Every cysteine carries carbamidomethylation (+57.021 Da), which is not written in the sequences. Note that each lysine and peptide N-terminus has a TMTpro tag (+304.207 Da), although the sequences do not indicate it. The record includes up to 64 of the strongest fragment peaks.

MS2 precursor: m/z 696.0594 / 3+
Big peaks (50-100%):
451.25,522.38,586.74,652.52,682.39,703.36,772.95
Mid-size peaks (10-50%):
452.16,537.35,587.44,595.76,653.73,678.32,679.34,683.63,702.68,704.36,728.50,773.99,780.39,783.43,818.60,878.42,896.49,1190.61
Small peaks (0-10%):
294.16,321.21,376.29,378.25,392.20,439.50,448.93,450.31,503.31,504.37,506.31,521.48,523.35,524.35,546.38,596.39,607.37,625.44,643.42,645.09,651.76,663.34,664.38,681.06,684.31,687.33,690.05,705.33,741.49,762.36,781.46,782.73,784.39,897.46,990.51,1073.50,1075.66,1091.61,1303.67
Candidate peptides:
1. DCSLPLTVLTCAK (confidence 99%)
Modified residues: only the fixed ones
Formula: C78[13C]14H158N18[15N]4O27S2
Calculated mass: 2085.1459 Da
Backbone bonds with an ion: 8 of 12
Source protein: Cytosolic carboxypeptidase 1 (AGTPBP1, Q9UPW5)
Position in protein: 557-569
Species: Homo sapiens
Observed mass: 2085.156 Da
Peak assignments: y5++ (448.93); y1 (451.25); y1 isotope (452.16); y2-H2O (504.37); y2 (522.38); y2 isotope (523.35); b7-H2O++ (537.35); b7++ (546.38); b8-H2O++ (586.74); b8++ (595.76); b9-H2O++ (643.42); b9++ (652.52); y3 (682.39); p-H2O+++ (690.05); b10++ (703.36); b4-H2O (762.36); b4 (780.39); b4 isotope (781.46); b11++ (782.73); y4 (783.43); y4 isotope (784.39); b12++ (818.60); y5-H2O (878.42); y5 (896.49); y5 isotope (897.46); b6 (990.51); b7 (1091.61); b8 (1190.61); b9 (1303.67)

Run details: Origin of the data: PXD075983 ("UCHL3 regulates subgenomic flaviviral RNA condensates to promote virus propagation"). Organism of origin: Homo sapiens. Sample details: strain: HEK293; material: streptavidin pulldown of cell lysate; extract: biotinylated proteins (BASU proximity labelling, streptavidin enrichment); mixed conditions: ZIKV sfRNA-BoxB or control RNA motif, Zika virus or mock infection. The digestion used trypsin. For these measurements the instrument was Q Exactive HF and fragmentation was done by CID. Fragment masses are of low resolution, good to about 0.5 m/z.